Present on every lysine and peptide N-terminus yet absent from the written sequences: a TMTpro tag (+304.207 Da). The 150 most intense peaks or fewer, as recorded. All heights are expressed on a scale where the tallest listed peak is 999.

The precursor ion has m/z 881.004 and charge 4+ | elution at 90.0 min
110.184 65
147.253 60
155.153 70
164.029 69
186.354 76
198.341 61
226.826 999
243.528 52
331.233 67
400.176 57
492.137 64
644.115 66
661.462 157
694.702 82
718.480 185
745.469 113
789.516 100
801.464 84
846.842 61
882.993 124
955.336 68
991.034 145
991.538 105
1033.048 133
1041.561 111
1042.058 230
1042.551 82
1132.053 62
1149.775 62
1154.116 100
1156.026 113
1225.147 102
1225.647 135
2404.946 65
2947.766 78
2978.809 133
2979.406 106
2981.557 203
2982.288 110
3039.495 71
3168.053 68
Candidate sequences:
1) LFIDNFDKYTDTPAGAALVAAGPKL (90%)
Cleavages seen: 9 of 24; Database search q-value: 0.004; Measured neutral mass: 3519.987 Da; Residues the ladder does not order: L1-K8, T10-D11, P13-G15, L18-A20, P23-L25
What each peak is:
y3: 661.462
y3++: 331.233
y4: 718.480
y5: 789.516
b8++: 801.464
b9++: 882.993
b11++: 991.034
b12++: 1041.561
b15++: 1154.116
b17++: 1225.147
b12-NH3++: 1033.048
b11++ iso1: 991.538
b12++ iso1: 1042.058
b17++ iso1: 1225.647

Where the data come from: Digest: trypsin. Measured on Orbitrap Fusion Lumos.